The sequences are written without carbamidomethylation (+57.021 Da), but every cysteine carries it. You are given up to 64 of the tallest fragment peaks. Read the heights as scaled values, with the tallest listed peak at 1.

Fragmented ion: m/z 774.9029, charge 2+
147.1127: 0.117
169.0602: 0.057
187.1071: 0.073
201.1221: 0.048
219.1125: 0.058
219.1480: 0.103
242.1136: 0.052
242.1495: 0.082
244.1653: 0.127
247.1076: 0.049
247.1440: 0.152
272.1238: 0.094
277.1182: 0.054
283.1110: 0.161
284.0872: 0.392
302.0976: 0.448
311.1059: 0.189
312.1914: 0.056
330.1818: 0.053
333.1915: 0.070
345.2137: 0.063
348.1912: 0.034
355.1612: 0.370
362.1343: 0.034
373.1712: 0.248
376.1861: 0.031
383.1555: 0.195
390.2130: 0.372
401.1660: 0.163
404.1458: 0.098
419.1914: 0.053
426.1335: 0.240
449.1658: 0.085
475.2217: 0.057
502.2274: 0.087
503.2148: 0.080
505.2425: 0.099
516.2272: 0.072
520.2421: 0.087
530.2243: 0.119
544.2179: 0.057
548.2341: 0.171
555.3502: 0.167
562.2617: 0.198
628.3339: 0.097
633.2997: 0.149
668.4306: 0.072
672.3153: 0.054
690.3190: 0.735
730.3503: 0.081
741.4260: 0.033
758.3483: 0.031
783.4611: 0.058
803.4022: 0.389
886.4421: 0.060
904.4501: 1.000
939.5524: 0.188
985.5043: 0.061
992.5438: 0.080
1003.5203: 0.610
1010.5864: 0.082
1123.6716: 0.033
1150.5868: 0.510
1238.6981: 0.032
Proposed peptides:
* M[Oxidation]YDLAGVDLPLTPK	almost certain
Modifications: oxidation on M1 | Explained intensity: 17% | Precursor neutral mass: 1547.791 Da | Stretches of unproven order: M1-Y2, G6-V7, P10-L11
Marked peaks:
b3	426.1335
b2	311.1059
y9	939.5524
y5	555.3502
a2	283.1110
y2	244.1653
y1	147.1127
y10	1010.5864
y6	668.4306
y3	345.2137
y7	783.4611
b4-CH4SO	475.2217
b2-CH4SO	247.1076
b3-CH4SO	362.1343
y11	1123.6716
y12	1238.6981
Likely also present: EGDVFVTLGAGDGWK, charge 2, m/z 775.88; its peaks: b3 302.0976, y2 333.1915, y3 390.2130, b4 401.1660, y4 505.2425, b5 548.2341, y5 562.2617, y6 633.2997, y7 690.3190, y8 803.4022, y9 904.4501, y10 1003.5203, y11 1150.5868

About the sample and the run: The proteins underwent trypsin digestion. These are HCD spectra.